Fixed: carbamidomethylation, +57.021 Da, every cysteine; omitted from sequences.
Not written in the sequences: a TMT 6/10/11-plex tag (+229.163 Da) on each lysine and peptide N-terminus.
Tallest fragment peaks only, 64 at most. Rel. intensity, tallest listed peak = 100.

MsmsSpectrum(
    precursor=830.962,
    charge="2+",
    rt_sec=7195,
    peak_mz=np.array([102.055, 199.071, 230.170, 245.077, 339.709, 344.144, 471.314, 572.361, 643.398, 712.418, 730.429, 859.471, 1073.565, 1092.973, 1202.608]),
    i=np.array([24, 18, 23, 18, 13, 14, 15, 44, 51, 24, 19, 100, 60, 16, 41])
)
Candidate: AGLTASEVDELLTL
Probability correct: 99%
Mods: only the fixed ones; Molecular formula: C70[13C]4H126N15[15N]O26; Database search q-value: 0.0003; Species: Danio rerio; Observed mass: 1659.909 Da; Peptide ends: one end was not made by the enzyme; Residues the ladder does not order: A1-L3, V8-D9, L11-L14
Ions assigned: 471.31: b3, 572.36: b4, 643.40: b5, 730.43: b6, 859.47: b7, 1073.57: b9, 1202.61: b10, 712.42: b6-H2O, 245.08: DE internal, 344.14: EVD internal, 102.06: immonium E, 230.17: tag ion

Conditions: The sample was taken from Danio rerio. Conditions of this sample: material: liver; time: 21 days exposure. Protease: trypsin. Run on Q Exactive.